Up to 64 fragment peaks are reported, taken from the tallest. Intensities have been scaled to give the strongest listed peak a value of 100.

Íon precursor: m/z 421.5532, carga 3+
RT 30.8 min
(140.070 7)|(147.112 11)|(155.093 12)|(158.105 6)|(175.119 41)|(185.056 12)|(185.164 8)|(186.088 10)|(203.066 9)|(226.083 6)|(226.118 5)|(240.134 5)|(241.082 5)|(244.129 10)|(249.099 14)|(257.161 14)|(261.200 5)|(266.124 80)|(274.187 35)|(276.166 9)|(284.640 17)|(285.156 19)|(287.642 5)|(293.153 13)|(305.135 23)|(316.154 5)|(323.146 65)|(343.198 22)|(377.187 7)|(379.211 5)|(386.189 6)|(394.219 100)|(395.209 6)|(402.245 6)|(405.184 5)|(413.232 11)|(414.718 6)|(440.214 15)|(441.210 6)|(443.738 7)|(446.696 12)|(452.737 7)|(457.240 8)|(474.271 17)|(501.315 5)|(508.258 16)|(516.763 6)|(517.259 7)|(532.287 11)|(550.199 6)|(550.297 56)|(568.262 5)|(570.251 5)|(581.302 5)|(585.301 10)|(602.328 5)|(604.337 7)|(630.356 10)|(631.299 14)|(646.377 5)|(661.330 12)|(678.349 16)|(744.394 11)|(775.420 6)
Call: KDVNQQEFVR
Reliability: high, 99%
Modified residues: none; Bond coverage: 7 of 9; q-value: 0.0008; Measured neutral mass: 1261.638 Da; Cleavage: one end was not made by the enzyme
Annotation:
mz,ion
175.12,y1
274.19,y2
550.30,y4
678.35,y5
244.13,b2
343.20,b3
457.24,b4
585.30,b5
293.15,b5^2
257.16,y2-NH3
532.29,y4-H2O
661.33,y5-NH3
226.12,b2-H2O
440.21,b4-NH3
284.64,b5-NH3^2

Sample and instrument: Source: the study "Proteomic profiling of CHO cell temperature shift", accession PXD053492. Sample species: Cricetulus griseus. Conditions of this sample: strain: CHO-K1 (monoclonal antibody producing); material: cells; medium: SFM-II; treatment: temperature shift to 31 °C. Enzyme: trypsin. Setup: Orbitrap Eclipse, HCD.